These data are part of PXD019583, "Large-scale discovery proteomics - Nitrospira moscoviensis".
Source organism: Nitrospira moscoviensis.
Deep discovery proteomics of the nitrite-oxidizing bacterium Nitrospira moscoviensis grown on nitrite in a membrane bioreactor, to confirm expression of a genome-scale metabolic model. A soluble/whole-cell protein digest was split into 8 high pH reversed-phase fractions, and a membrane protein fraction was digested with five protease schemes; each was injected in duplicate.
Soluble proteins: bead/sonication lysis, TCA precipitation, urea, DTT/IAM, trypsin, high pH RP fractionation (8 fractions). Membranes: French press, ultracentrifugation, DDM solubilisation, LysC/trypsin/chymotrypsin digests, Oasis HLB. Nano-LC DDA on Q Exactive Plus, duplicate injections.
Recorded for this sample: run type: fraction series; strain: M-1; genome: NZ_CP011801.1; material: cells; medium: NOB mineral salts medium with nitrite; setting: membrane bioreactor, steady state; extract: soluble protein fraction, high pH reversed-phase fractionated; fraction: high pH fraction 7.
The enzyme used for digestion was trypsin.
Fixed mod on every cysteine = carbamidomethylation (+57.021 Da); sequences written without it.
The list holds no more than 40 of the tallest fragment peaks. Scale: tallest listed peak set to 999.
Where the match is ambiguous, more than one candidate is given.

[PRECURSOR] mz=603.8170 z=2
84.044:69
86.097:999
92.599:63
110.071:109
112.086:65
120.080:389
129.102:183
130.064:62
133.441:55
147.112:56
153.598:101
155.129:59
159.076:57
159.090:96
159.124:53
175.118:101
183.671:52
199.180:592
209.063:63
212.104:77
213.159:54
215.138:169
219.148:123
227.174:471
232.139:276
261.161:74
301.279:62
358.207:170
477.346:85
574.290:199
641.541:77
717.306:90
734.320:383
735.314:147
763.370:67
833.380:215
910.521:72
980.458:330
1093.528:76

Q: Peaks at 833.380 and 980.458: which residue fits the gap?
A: The residue matching the gap of 147.078 is phenylalanine (F), residue mass 147.068.

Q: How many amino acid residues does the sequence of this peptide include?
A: Length: 10 residues.

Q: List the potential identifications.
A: ILFVCLNDGR (prob. 0.99)

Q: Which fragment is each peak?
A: 86.097 is imm. L/I | 112.086 is imm. R-NH3 | 120.080 is imm. F | 175.118 is y1 | 199.180 is a2 | 227.174 is b2 | 232.139 is y2 | 574.290 is y5 | 734.320 is y6 | 833.380 is y7 | 980.458 is y8 | 1093.528 is y9

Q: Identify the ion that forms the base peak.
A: m/z 86.097 is due to imm. L/I, that is, the immonium ion of leucine or isoleucine.